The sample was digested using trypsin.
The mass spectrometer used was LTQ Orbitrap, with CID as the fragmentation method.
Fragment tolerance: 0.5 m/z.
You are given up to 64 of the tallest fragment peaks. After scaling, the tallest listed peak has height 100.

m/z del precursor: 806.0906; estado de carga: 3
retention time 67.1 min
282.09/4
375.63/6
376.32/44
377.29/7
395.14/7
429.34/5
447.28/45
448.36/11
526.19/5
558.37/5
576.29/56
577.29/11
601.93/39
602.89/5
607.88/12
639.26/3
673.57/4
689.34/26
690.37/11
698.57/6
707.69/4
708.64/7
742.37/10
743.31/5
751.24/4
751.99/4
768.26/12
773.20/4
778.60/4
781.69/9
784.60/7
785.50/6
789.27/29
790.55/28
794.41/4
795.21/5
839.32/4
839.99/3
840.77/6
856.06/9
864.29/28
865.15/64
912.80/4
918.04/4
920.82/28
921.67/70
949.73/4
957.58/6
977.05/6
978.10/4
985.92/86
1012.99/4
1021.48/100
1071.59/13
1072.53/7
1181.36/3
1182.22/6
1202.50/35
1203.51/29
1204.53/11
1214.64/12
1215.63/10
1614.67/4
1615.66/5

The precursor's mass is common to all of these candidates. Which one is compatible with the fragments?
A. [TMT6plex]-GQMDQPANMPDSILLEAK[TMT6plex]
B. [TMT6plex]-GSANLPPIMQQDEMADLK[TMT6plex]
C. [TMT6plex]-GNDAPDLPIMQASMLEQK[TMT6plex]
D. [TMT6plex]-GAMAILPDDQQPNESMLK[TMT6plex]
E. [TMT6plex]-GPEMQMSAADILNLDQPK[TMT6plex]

Select A ([TMT6plex]-GQMDQPANMPDSILLEAK[TMT6plex]). The number of matched b and y ions is 12 for A, 2 for B, 2 for C, 3 for D and 1 for E.

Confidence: 99%
Matched peaks:
ion	m/z
y1	376.32
y2	447.28
y3	576.29
y4	689.34
y9	1214.64
y9 2+	607.88
y10 2+	673.57
b5	789.27
b8	1071.59
b9	1202.50
b9 2+	601.93
b11 2+	707.69
b12 2+	751.24
b13	1614.67
b14 2+	864.29
b15 2+	920.82
b16 2+	985.92
b17 2+	1021.48
y2-H2O	429.34
y3-H2O	558.37
b12-H2O 2+	742.37
y1 isotope	377.29
y2 isotope	448.36
y3 isotope	577.29
y4 isotope	690.37
b8 isotope	1072.53
b9 isotope	1203.51
y9 isotope	1215.63